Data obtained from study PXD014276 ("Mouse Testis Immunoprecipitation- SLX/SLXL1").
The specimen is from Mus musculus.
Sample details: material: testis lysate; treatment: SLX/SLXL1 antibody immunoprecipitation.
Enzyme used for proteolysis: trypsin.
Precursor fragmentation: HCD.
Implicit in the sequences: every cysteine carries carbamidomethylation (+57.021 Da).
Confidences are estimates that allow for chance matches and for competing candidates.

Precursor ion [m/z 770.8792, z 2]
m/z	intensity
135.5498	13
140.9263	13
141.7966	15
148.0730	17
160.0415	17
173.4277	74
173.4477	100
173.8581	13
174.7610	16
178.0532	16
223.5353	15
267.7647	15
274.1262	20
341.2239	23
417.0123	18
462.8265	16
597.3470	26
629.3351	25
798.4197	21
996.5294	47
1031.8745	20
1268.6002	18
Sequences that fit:
* LCAEAPTPVCTPPK (confidence 90%)
Error: +0.9 ppm
Explained intensity: 20%
Source protein: Expressed sequence BB014433 (BB014433, Q8C5R5)
Residues whose order the peaks leave open: L1-C2, A3-A5, P6-T7, P8-T11, P12-K14
Peaks accounted for:
b2 274.13
y3 341.22
y7 798.42
y9 996.53